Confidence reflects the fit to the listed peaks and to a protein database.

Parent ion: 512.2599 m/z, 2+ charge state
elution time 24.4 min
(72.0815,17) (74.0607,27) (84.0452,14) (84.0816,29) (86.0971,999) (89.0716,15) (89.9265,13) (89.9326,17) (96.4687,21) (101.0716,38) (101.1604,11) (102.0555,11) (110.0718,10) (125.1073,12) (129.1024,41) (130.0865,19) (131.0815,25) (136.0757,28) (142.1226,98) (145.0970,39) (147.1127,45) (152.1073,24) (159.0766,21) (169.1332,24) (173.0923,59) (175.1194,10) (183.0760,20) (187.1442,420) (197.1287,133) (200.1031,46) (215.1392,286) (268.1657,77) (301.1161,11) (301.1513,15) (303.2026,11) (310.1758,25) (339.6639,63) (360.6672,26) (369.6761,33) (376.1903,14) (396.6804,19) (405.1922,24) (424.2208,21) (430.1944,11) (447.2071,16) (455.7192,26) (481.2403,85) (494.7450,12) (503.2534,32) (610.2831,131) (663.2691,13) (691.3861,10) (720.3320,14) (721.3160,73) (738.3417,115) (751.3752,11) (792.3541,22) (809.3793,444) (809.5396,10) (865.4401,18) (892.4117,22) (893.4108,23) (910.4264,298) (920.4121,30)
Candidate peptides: {"ITAQEGNYK": "high, 99%"}
Formula: C44H70N12O16; Calculated monoisotopic mass: 1022.5033 Da; Matched intensity: 88%; Bond coverage: 8 of 8; From protein: Small ribosomal subunit protein eS4 (WBGene00272273, A0A2A6B4I6); Taxon: Pristionchus pacificus; Measured neutral mass: 1022.505 Da
Interpreted peaks: 74.0607: Imm-T, 84.0452: Imm-E-H2O, 84.0816: Imm-K-NH3, 86.0971: Imm-L/I, 101.0716: Imm-Q, 102.0555: Imm-E, 129.1024: y1-H2O, 130.0865: y1-NH3, 136.0757: Imm-Y, 145.0970: internal TA-CO, 147.1127: y1, 173.0923: internal TA, 187.1442: a2, 197.1287: b2-H2O, 200.1031: internal AQ, 215.1392: b2, 268.1657: b3-H2O, 301.1161: internal EGN, 301.1513: internal TAQ, 310.1758: y2, 360.6672: y6-H2O^2+, 369.6761: y6^2+, 396.6804: y7-NH3^2+, 405.1922: y7^2+, 424.2208: y3, 430.1944: internal TAQE, 447.2071: y8-NH3^2+, 455.7192: y8^2+, 481.2403: y4, 503.2534: precursor-H2O^2+, 610.2831: y5, 720.3320: y6-H2O, 721.3160: y6-NH3, 738.3417: y6, 792.3541: y7-NH3, 809.3793: y7, 892.4117: y8-H2O, 893.4108: y8-H2O 13C, 910.4264: y8

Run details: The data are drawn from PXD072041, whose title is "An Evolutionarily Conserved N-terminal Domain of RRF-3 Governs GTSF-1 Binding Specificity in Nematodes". Species in the dataset: Caenorhabditis briggsae and Pristionchus pacificus. The sample: material: whole animals (gravid adults); genotype: wild type; treatment: IgG control (rabbit IgG); time: adult; extract: immunoprecipitation. Digest: trypsin. The instrument in this experiment was Q Exactive Plus; ions were fragmented by HCD.